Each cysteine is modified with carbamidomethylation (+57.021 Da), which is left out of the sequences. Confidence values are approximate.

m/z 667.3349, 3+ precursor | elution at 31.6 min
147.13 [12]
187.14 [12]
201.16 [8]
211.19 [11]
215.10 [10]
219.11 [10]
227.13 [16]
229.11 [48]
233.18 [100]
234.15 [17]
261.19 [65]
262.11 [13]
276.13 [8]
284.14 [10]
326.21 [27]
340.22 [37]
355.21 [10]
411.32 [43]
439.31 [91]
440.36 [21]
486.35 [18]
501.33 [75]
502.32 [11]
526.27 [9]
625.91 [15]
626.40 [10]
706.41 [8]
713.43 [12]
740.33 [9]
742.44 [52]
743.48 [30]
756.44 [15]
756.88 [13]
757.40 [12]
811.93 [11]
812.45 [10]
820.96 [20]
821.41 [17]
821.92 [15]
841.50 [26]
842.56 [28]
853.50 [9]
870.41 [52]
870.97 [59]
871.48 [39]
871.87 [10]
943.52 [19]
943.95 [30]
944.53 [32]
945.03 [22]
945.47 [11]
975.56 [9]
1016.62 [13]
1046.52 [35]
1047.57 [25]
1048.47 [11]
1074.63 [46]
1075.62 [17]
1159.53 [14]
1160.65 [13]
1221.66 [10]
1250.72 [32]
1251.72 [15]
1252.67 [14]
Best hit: IFVETCPHYLTLSYEK [near certain, 99%]
Theoretical neutral mass: 1998.9761 Da; Mass error: +3.4 ppm; Cleavages seen: 12 of 15; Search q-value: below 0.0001; Species: Nitrosopumilus maritimus
Peaks accounted for:
y1 147.13
a2 233.18
b2 261.19
y2 276.13
y3 439.31
y3 13C 440.36
y4 526.27
y10(2+) 625.91
y6 740.33
y12(2+) 756.44
y13(2+) 820.96
y7 853.50
y14(2+) 870.41
y15(2+) 943.95
y8 1016.62
y10 1250.72
y10 13C 1251.72

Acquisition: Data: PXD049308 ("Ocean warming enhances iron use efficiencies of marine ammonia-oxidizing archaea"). Species sampled: Nitrosopumilus maritimus SCM1. The digestion used trypsin. Spectra were acquired on Orbitrap Fusion. Fragment masses are of low resolution, good to about 0.5 m/z.